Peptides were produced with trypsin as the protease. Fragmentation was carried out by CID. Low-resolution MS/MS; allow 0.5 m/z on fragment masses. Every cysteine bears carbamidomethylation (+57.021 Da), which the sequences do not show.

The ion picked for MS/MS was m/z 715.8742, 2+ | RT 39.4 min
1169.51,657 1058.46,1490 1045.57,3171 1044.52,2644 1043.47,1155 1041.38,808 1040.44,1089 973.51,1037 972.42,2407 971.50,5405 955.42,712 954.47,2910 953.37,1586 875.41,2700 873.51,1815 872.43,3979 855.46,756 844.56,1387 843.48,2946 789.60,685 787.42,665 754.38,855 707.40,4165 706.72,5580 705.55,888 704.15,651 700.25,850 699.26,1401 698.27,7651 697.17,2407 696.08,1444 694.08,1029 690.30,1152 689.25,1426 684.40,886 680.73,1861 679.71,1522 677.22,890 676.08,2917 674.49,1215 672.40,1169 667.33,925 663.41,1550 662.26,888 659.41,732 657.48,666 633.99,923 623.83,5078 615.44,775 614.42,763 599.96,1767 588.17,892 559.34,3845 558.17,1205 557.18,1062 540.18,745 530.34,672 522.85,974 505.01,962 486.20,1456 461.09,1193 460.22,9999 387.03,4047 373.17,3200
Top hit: LASGMQGNLVSPTR (prob. 0.99)
PTMs: none
Monoisotopic mass: 1429.7347 Da
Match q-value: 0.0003
Observed mass: 1429.734 Da
Ions assigned:
m/z 460.22: y4 or b5
m/z 706.72: parent-H2O²⁺
m/z 971.50: y9
m/z 623.83: y12²⁺
m/z 872.43: b9
m/z 559.34: y5
m/z 373.17: y3
m/z 843.48: y8
m/z 954.47: b10-NH3 or y9-NH3
m/z 972.42: y9 13C
m/z 873.51: b9 13C
m/z 1058.46: b11
m/z 844.56: y8 13C
m/z 672.40: y6
m/z 1040.44: b11-H2O
m/z 588.17: b6
m/z 1041.38: b11-H2O 13C
m/z 855.46: b9-NH3
m/z 659.41: y13²⁺